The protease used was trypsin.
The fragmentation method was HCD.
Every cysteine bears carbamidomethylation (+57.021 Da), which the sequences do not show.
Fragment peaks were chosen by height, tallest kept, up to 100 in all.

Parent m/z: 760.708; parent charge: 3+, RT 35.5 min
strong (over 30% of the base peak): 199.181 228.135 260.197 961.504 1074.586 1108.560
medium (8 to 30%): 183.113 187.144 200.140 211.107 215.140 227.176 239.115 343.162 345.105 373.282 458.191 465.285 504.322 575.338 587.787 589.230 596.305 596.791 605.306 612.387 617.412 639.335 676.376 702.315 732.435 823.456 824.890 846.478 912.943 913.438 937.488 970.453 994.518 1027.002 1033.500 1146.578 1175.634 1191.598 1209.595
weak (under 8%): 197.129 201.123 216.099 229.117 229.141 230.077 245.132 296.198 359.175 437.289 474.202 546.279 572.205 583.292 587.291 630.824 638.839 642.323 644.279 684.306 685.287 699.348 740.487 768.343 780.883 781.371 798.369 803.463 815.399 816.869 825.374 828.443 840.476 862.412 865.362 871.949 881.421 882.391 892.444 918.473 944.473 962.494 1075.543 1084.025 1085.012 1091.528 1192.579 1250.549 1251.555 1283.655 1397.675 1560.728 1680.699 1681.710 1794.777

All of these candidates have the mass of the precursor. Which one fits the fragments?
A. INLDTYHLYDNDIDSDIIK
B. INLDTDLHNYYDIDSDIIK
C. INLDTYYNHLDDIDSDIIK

Option: C; peptide: INLDTYYNHLDDIDSDIIK. Matched b and y ions stand at 14 for A, 12 for B and 20 for C.

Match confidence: high
Labelled peaks: 228.135 b2, 260.197 y2, 373.282 y3, 200.140 a2, 211.107 b2-NH3, 1033.500 y9, 343.162 internal-NLD, 1146.578 y10, 913.438 y15^2+i, 970.453 y16^2, 187.144 y3^2, 1027.002 y17^2, 575.338 y5, 912.943 y15^2, 780.883 y13^2, 862.412 y14^2, 1084.025 y18^2, 1283.655 y11, 699.348 y12^2, 1397.675 y12, 803.463 y7, 918.473 y8, 1560.728 y13, 642.323 y11^2